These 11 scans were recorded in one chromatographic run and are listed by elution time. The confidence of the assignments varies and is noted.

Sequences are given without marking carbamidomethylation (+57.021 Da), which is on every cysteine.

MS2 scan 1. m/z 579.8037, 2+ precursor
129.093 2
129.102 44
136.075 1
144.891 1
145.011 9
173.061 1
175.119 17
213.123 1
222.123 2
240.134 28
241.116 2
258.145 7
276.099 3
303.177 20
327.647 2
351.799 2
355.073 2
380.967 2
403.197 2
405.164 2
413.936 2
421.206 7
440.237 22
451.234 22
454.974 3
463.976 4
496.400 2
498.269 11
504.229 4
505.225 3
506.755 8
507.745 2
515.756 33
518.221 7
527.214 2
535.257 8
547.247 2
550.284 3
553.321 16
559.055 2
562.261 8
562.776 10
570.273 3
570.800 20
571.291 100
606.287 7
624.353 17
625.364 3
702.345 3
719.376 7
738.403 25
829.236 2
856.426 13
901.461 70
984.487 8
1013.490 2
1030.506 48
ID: KEYNALHQR
Posterior probability: 99%
Competing matches: none in contention
Mods: none
Intensity explained: 79%
Bonds covered: 8 of 8
Ions assigned: Imm-Y 136.075 | y1 175.119 | b2-H2O 240.134 | b2-NH3 241.116 | b2 258.145 | y2 303.177 | b3-H2O 403.197 | b3 421.206 | y3 440.237 | y7++ 451.234 | y8-H2O++ 506.755 | y8++ 515.756 | b4-NH3 518.221 | b4 535.257 | y4 553.321 | p-H2O++ 570.800 | p-NH3++ 571.291 | b5 606.287 | y5 624.353 | b6-NH3 702.345 | b6 719.376 | y6 738.403 | b7 856.426 | y7 901.461 | b8 984.487 | y8-NH3 1013.490 | y8 1030.506

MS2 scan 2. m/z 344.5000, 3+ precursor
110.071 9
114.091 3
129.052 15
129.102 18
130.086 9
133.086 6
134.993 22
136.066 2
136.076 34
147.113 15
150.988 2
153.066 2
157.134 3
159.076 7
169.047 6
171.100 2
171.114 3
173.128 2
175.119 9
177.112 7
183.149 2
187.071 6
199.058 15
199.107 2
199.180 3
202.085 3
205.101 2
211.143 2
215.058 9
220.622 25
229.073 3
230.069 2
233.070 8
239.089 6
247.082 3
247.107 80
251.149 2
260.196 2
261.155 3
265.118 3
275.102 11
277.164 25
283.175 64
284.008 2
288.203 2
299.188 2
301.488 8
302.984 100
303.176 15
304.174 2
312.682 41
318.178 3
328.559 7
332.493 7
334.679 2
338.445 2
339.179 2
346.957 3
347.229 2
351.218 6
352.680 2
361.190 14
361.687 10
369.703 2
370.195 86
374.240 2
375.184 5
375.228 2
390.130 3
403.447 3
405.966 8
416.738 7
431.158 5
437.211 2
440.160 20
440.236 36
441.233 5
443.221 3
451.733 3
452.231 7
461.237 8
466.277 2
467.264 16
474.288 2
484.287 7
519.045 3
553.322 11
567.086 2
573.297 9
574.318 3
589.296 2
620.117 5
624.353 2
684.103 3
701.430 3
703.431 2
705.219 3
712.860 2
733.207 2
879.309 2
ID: EYN(+0.98)ALHQR
Posterior probability: 99%
Competing matches: none in contention
Mods: deamidation on N3
Intensity explained: 33%
Bonds covered: 7 of 7
Ions assigned: Imm-H 110.071 | Imm-Y 136.076 | y1 175.119 | y3++ 220.622 | a2 265.118 | b2-H2O 275.102 | y4++ 277.164 | y7+++ 301.488 | y2 303.176 | y5++ 312.682 | y6++ 370.195 | b3-H2O 390.130 | int N(+0.98)ALH 437.211 | y3 440.236 | y4 553.322 | y5 624.353

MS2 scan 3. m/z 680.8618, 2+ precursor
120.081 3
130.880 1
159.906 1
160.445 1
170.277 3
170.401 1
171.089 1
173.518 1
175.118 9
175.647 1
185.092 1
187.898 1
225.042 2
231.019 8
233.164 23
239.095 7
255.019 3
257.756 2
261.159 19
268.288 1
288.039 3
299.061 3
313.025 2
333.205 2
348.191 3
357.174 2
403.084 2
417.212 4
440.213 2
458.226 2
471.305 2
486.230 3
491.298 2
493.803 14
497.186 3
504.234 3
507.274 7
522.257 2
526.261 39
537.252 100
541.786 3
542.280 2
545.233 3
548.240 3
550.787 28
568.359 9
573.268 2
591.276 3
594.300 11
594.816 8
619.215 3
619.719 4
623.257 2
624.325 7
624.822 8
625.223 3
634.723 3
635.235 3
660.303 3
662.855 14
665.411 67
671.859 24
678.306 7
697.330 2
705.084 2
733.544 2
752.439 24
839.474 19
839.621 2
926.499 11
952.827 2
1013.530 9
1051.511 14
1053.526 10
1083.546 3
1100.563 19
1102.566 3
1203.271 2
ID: LFSSSSSPPPAKR
Posterior probability: 99%
Competing matches: none in contention
Mods: none
Intensity explained: 50%
Bonds covered: 10 of 12
Protein's organism: Homo sapiens
Ions assigned: Imm-F 120.081 | y1 175.118 | int SP 185.092 | a2 233.164 | b2 261.159 | y6++ 333.205 | b3 348.191 | b4-H2O 417.212 | y4 471.305 | int PPPAK 491.298 | y10++ 507.274 | b5 522.257 | y11-H2O++ 541.786 | y11-NH3++ 542.280 | y11++ 550.787 | y5 568.359 | b6-H2O 591.276 | y12++ 624.325 | y12++ isotope 624.822 | y6 665.411 | p-H2O++ 671.859 | b7-H2O 678.306 | y7 752.439 | y8 839.474 | y9 926.499 | y10 1013.530 | y11-NH3 1083.546 | y11 1100.563

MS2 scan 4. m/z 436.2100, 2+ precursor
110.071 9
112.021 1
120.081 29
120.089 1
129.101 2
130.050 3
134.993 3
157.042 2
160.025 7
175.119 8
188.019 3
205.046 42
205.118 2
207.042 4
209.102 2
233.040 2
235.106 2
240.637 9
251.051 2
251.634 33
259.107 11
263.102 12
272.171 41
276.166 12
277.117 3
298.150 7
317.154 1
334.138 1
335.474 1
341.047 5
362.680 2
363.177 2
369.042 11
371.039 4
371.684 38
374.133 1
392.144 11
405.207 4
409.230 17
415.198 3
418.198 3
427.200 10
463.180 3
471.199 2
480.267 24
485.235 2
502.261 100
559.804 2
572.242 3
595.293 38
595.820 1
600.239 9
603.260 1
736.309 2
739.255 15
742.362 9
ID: (+42.01)-SFDAHPR
Posterior probability: 90%
Competing matches: none in contention
Mods: acetylation on the N-terminus
Intensity explained: 53%
Bonds covered: 6 of 6
Ions assigned: Imm-H 110.071 | Imm-F 120.081 | b1 130.050 | y1 175.119 | int AH 209.102 | int FD-CO 235.106 | y4++ 240.637 | b2-H2O 259.107 | int FD 263.102 | y2 272.171 | b2 277.117 | y5++ 298.150 | int FDA 334.138 | y6-H2O++ 362.680 | y6++ 371.684 | b3-H2O 374.133 | b3 392.144 | y3 409.230 | p-H2O++ 427.200 | b4 463.180 | int FDAH 471.199 | y4 480.267 | a5 572.242 | y5 595.293 | b5 600.239 | y6 742.362

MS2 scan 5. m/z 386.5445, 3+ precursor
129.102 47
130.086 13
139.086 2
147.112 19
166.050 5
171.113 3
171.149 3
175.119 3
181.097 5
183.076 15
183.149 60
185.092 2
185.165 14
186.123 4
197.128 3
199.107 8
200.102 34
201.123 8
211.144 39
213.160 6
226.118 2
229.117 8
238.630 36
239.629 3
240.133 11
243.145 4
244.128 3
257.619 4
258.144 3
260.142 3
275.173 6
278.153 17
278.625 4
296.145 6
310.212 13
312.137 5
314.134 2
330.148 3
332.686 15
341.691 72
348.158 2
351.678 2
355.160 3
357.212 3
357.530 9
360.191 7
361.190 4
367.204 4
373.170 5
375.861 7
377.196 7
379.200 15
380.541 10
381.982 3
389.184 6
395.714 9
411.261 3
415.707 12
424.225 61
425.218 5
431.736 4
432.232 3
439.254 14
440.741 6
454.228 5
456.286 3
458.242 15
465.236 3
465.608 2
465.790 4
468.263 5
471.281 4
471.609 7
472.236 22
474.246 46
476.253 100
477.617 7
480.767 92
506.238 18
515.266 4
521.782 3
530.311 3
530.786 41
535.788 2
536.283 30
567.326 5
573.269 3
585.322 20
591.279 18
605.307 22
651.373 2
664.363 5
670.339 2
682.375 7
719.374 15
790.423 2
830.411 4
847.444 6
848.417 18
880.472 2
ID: PLVEKDPTMK
Posterior probability: 99%
Competing matches: none in contention
Mods: none
Intensity explained: 65%
Bonds covered: 9 of 9
Protein's organism: Homo sapiens
Ions assigned: y1-H2O 129.102 | y1-NH3 130.086 | y1 147.112 | int PT-CO 171.113 | y3-H2O++ 181.097 | a2 183.149 | int LV-CO 185.165 | int PT 199.107 | int VE-CO 201.123 | b2 211.144 | int LV 213.160 | int VE 229.117 | y4++ 238.630 | int EK-H2O 240.133 | int KD 244.128 | int EK 258.144 | y2-H2O 260.142 | b5-H2O++ 275.173 | y2 278.153 | y5++ 296.145 | b3 310.212 | int PTM-H2O 312.137 | int DPT 314.134 | int PTM 330.148 | b6-H2O++ 332.686 | b6++ 341.691 | y6-NH3++ 351.678 | int EKD-H2O 355.160 | int VEK 357.212 | y6++ 360.191 | y3-H2O 361.190 | int EKD 373.170 | y3 379.200 | p-H2O+++ 380.541 | a4 411.261 | y7-H2O++ 415.707 | b8-H2O++ 431.736 | b8-NH3++ 432.232 | b4 439.254 | b8++ 440.741 | y4-H2O 458.242 | y8-H2O++ 465.236 | int VEKD 472.236 | y8++ 474.246 | y4 476.253 | y9-H2O++ 521.782 | y9++ 530.786 | y5-H2O 573.269 | y5 591.279 | b6-H2O 664.363 | b6 682.375 | y6 719.374 | y7-H2O 830.411 | y7 848.417 | b8 880.472

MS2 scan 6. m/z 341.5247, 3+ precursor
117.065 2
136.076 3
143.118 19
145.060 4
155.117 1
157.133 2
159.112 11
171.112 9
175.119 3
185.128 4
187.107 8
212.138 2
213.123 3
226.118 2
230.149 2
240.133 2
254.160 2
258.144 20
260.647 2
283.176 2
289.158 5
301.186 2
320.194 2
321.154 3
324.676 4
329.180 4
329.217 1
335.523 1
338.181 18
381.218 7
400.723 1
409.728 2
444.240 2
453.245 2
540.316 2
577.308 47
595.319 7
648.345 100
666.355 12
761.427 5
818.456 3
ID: VSGLAGSIYR
Posterior probability: 99%
Competing matches: none in contention
Mods: none
Intensity explained: 93%
Bonds covered: 5 of 9
Ions assigned: int SG-CO 117.065 | Imm-Y 136.076 | int GL-CO 143.118 | int SG 145.060 | int LA-CO 157.133 | a2 159.112 | int GL 171.112 | y1 175.119 | int LA 185.128 | b2 187.107 | b3-H2O 226.118 | int SGL-H2O 240.133 | int SGL 258.144 | y4-H2O++ 260.647 | y5-H2O++ 289.158 | y2-NH3 321.154 | y6-H2O++ 324.676 | int SGLA 329.180 | p-H2O+++ 335.523 | y2 338.181 | y7-H2O++ 381.218 | y8-H2O++ 409.728 | y9-H2O++ 453.245 | y5-H2O 577.308 | y5 595.319 | y6-H2O 648.345 | y6 666.355 | y7-H2O 761.427 | y8-H2O 818.456

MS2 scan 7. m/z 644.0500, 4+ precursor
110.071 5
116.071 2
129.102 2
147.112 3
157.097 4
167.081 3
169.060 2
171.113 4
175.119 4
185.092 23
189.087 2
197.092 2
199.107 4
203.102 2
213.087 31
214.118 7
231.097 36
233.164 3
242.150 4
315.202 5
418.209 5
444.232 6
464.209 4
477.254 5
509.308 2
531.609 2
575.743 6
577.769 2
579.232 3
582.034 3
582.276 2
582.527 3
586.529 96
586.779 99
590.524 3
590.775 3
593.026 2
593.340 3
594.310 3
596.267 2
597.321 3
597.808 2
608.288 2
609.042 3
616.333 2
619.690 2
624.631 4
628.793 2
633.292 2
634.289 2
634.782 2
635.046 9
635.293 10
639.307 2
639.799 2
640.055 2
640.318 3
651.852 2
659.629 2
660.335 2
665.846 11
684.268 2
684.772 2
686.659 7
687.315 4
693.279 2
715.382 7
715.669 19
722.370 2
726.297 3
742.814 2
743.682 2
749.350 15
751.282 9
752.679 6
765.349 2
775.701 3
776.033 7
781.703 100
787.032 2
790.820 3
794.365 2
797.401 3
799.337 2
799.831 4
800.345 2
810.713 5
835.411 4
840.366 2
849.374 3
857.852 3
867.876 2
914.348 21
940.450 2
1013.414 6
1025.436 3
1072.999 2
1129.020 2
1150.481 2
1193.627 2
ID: (+42.01)-TSPTSGEGARPGGIIHVYGDDSSDR
Posterior probability: 99%
Competing matches: none in contention
Mods: acetylation on the N-terminus
Intensity explained: 65%
Bonds covered: 14 of 24
Protein's organism: Homo sapiens
Ions assigned: Imm-H 110.071 | a1 116.071 | y1 175.119 | a2 203.102 | b2-H2O 213.087 | b2 231.097 | y4 464.209 | y10++ 575.743 | y5 579.232 | y23++++ 586.529 | y23++++ isotope 586.779 | y24++++ 608.288 | y18+++ 624.631 | p-NH3++++ 639.799 | p-NH3++++ isotope 640.055 | y20+++ 686.659 | y21+++ 715.669 | y22+++ 749.350 | y7 751.282 | y23+++ 781.703 | y15++ 794.365 | y24+++ 810.713 | y8 914.348 | y9 1013.414 | y21++ 1072.999 | y10 1150.481

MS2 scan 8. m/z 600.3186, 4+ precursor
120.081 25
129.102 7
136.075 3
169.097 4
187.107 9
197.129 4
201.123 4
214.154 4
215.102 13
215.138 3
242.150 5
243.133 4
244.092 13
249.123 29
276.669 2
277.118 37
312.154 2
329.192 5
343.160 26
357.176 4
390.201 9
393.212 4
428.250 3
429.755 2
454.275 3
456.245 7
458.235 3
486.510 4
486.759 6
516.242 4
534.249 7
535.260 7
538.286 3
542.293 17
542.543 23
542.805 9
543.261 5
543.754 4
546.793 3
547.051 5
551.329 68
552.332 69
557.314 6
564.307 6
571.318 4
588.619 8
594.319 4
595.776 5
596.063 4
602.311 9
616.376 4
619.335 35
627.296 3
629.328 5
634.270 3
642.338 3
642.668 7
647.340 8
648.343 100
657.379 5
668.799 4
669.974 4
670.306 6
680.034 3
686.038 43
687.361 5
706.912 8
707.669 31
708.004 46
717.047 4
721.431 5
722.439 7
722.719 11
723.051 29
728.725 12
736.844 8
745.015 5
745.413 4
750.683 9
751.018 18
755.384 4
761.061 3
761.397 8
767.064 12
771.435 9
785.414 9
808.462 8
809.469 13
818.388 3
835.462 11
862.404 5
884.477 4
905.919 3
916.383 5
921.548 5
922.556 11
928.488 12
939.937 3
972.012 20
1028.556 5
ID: VDQLSGEQEVLRGELEAAKQAK
Posterior probability: 99%
Competing matches: none in contention
Mods: none
Intensity explained: 33%
Bonds covered: 12 of 21
Protein's organism: Homo sapiens
Ions assigned: y1-H2O 129.102 | a2 187.107 | y2-NH3 201.123 | b2 215.102 | b3 343.160 | int DQL 357.176 | a4 428.250 | y8++ 429.755 | b4 456.245 | y20++++ 546.793 | y15+++ 557.314 | p-NH3++++ 596.063 | y6 616.376 | y17+++ 619.335 | y18+++ 648.343 | y12++ 657.379 | y19+++ 686.038 | y13++ 706.912 | y20+++ 728.725 | y7 745.413 | y21+++ 767.064 | y14++ 771.435 | y15++ 835.462 | y17++ 928.488 | y18++ 972.012 | y19++ 1028.556

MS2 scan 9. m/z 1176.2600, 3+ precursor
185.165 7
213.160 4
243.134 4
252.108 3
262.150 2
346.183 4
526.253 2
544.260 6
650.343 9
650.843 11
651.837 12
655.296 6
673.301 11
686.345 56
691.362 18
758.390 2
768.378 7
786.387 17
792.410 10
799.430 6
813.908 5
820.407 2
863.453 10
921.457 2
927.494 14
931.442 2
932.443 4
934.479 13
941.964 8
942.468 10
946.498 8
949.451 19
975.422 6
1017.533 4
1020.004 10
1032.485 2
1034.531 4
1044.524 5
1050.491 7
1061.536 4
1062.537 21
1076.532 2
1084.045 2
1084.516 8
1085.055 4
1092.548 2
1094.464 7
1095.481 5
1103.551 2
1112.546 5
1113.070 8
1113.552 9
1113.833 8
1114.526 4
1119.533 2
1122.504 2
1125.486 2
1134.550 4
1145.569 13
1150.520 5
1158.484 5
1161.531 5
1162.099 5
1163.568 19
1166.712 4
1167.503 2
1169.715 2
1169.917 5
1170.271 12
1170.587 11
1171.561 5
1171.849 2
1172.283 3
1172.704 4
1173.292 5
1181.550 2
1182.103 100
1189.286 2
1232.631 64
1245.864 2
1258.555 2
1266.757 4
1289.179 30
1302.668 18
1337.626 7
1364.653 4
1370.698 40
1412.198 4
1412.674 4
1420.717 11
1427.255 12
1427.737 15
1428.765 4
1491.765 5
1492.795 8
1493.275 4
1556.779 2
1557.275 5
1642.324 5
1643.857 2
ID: LEATEEIYLTPVQRPPDAAEPTSAFLPPTESR at M+1
Posterior probability: 90%
Competing matches: none in contention
Mods: none
Intensity explained: 63%
Bonds covered: 16 of 31
Protein's organism: Homo sapiens
Ions assigned: b2 243.134 | y2 262.150 | b5-H2O 526.253 | b5 544.260 | y12++ 651.837 | b6-H2O 655.296 | b6 673.301 | y6 686.345 | a7 758.390 | b7-H2O 768.378 | b7 786.387 | y7 799.430 | a8 921.457 | b8-H2O 931.442 | b8-H2O isotope 932.443 | y18++ 941.964 | y18++ isotope 942.468 | y8 946.498 | b8 949.451 | y9 1017.533 | y19++ 1020.004 | b9-H2O 1044.524 | b9 1062.537 | y20++ 1084.045 | b20-H2O++ 1103.551 | b20++ 1112.546 | b10-H2O 1145.569 | b10 1163.568 | p-H2O+++ 1169.917 | y22++ 1182.103 | y23++ 1232.631 | y24++ 1289.179 | y12 1302.668 | y25++ 1370.698 | b26-NH3++ 1412.198 | b26++ 1420.717 | y26++ 1427.255 | y27++ 1491.765 | y30++ 1642.324 | b14 1643.857

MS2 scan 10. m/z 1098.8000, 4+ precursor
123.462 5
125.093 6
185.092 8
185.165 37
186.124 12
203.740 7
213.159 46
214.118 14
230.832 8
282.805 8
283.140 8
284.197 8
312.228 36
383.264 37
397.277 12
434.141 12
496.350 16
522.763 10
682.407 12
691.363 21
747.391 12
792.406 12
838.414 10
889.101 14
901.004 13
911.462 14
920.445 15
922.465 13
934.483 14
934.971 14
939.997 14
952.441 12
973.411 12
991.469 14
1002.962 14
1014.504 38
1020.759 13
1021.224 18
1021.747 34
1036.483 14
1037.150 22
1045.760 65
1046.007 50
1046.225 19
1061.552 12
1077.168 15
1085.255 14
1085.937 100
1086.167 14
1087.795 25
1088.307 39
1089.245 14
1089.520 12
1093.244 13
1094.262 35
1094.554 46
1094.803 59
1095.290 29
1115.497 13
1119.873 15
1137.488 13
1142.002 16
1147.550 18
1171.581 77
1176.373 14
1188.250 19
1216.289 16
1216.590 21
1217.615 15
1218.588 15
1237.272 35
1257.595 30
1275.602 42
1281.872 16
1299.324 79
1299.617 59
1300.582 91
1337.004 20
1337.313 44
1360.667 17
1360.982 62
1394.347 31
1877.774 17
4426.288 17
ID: VLVALADGTLAIFHRGEDGQWDLSNYHLMDLGHPHHSIR at M+1
Posterior probability: 40%
Competing matches: VLVALADGTLAIFHRGEDGQWDLSN(+0.98)YHLMDLGHPHHSIR - 15%; something unlisted - 45%
Ions assigned, assuming the first: a2 185.165 | b2 213.159 | int LVA 284.197 | b3 312.228 | b4 383.264 | int LVAL 397.277 | b5 496.350 | b7 682.407 | y21+++ 838.414 | y8-H2O 922.465 | b18++ 939.997 | y26+++ 1036.483 | y32+++ 1237.272 | y33+++ 1275.602 | y11 1299.617 | y35+++ 1337.004 | y36+++ 1360.667

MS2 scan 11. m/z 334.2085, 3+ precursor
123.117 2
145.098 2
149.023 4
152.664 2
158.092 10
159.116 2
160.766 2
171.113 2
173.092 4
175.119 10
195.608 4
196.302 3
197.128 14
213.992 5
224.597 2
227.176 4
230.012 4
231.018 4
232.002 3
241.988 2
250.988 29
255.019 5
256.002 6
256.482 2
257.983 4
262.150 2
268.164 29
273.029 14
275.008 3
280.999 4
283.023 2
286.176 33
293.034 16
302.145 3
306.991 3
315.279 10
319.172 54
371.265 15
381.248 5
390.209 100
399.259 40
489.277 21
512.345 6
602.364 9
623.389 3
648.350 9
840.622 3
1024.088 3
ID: ITALLVAGSR
Posterior probability: 99%
Competing matches: none in contention
Mods: none
Intensity explained: 71%
Bonds covered: 7 of 9
Protein's organism: Homo sapiens
Ions assigned: int TA-CO 145.098 | y1-NH3 158.092 | int VA 171.113 | int TA 173.092 | y1 175.119 | y4++ 195.608 | b2-H2O 197.128 | int LL 227.176 | y2 262.150 | b3-H2O 268.164 | b3 286.176 | y3-NH3 302.145 | y3 319.172 | a4 371.265 | b4-H2O 381.248 | y4 390.209 | b4 399.259 | y5 489.277 | b5 512.345 | y6 602.364

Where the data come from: Sample: Homo sapiens. The digesting enzyme was trypsin. Fragmentation method: HCD.